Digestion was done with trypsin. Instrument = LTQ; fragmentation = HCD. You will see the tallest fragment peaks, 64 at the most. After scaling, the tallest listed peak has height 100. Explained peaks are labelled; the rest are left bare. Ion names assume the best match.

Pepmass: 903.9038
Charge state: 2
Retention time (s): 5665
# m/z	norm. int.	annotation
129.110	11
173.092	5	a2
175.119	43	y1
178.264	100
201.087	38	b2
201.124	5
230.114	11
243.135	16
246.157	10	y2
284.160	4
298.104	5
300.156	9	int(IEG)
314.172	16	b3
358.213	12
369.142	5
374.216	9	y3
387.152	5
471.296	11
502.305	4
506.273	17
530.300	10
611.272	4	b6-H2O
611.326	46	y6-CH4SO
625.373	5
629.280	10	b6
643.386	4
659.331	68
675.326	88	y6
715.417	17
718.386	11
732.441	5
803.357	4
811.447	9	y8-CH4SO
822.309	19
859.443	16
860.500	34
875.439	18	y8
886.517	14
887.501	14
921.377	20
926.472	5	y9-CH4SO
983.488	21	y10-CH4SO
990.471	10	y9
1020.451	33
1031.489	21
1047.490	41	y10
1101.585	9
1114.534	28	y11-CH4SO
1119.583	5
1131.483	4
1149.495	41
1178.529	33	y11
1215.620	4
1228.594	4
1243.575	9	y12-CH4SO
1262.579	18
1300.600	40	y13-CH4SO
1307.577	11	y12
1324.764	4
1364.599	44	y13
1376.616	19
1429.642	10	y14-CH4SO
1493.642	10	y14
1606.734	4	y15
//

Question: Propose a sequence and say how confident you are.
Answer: AEIEGEMGDSLPGM[Oxidation]QAR
Assignment confidence: 98%

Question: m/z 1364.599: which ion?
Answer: You are looking at y13 at m/z 1364.599, which corresponds to the last 13 residues (GEMGDSLPGMQAR), charge 1+.

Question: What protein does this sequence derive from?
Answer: Protein RecA (recA, Q2K7T3), residues 164 to 180.